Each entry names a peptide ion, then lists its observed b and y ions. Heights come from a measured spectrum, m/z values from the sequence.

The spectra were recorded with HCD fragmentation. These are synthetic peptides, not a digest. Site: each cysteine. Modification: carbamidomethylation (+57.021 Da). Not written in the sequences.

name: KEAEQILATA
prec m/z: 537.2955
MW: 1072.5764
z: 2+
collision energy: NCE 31
191.103	87 "y2"
258.145	3 "b2"
262.140	9 "y3"
293.645	6 "b5^2"
329.182	4 "b3"
350.187	12 "b6^2"
375.224	1 "y4"
406.729	11 "b7^2"
458.225	4 "b4"
492.772	5 "b9^2"
586.283	38 "b5"
699.367	100 "b6"
812.451	56 "b7"
883.488	57 "b8"
984.536	3 "b9"

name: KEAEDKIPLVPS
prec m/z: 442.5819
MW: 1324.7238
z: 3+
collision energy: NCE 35
106.050	2 "y1"
203.103	100 "y2"
258.145	2 "b2"
329.182	1 "b3"
407.719	2 "b7^2"
456.245	5 "b8^2"
458.225	2 "b4"
512.787	6 "b9^2"
562.322	3 "b10^2"
573.251	5 "b5"
701.346	5 "b6"
814.430	7 "b7"

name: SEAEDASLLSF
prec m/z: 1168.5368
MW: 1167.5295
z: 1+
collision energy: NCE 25
217.082	7 "b2"
253.118	12 "y2"
288.119	10 "b3"
366.202	7 "y3"
417.162	12 "b4"
479.286	4 "y4"
532.189	28 "b5"
566.318	9 "y5"
603.226	50 "b6"
637.356	4 "y6"
690.258	68 "b7"
803.342	97 "b8"
881.425	4 "y8"
916.426	100 "b9"
1003.458	47 "b10"

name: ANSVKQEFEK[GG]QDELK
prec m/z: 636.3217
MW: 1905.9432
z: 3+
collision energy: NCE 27
147.113	21 "y1"
186.087	36 "b2"
260.197	28 "y2"
273.119	12 "b3"
372.188	6 "b4"
379.196	2 "b7^2"
389.239	10 "y3"
437.735	14 "y6^2"
502.256	9 "y7^2"
504.266	21 "y4"
575.791	13 "y8^2"
628.341	7 "b6"
632.325	34 "y5"
638.320	5 "b10^2"
702.349	3 "b11^2"
704.341	4 "y10^2"
757.384	26 "b7"
759.863	11 "b12^2"
768.389	45 "y11^2"
817.923	28 "y12^2"
824.384	8 "b13^2"
861.439	100 "y13^2"
874.463	37 "y6"
880.926	4 "b14^2"
904.452	12 "b8"
918.460	19 "y14^2"
1003.505	24 "y7"
1033.495	12 "b9"
1150.574	9 "y8"
1275.633	2 "b10"
1279.616	6 "y9"
1407.675	6 "y10"